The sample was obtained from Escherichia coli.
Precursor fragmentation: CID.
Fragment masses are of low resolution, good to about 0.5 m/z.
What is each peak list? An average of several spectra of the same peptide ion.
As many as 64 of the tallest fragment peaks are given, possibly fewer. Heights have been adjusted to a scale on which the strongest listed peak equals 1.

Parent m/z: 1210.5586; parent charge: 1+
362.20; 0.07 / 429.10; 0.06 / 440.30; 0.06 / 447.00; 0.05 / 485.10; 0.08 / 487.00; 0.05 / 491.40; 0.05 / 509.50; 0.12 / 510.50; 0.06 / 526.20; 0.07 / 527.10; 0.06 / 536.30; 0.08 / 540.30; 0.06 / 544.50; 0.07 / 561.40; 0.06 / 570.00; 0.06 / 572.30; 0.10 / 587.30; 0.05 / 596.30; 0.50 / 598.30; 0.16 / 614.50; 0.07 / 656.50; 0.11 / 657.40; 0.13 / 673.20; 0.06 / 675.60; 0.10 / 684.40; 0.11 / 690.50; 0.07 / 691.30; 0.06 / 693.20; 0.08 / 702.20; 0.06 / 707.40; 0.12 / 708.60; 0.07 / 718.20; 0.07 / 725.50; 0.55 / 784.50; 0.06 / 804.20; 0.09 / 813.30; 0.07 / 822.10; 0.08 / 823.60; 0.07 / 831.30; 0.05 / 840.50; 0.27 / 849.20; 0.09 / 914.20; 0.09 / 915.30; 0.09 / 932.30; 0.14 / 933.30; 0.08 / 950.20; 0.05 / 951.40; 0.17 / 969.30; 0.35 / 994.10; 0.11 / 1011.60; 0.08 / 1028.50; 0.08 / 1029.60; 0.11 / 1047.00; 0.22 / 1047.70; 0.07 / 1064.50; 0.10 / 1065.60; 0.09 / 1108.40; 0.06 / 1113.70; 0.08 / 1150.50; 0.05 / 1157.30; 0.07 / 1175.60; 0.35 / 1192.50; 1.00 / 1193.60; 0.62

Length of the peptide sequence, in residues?
It has 10 residues.

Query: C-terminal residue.
The residue is lysine (K).

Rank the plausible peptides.
LQEDESFTNK (confidence 0.99)

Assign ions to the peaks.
[(509.50, "y4"), (596.30, "y5"), (725.50, "y6"), (840.50, "y7"), (969.30, "y8"), (1064.50, "b9"), (707.40, "y6-H2O"), (951.40, "y8-H2O"), (684.40, "b6-H2O"), (932.30, "b8-H2O"), (1192.50, "precursor-H2O"), (708.60, "y6-H2O 13C"), (933.30, "b8-H2O 13C")]

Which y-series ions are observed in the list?
y4, y5, y6, y7 and y8.

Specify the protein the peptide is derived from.
Cysteine synthase A (cysK, P0ABK5), residues 284 to 293.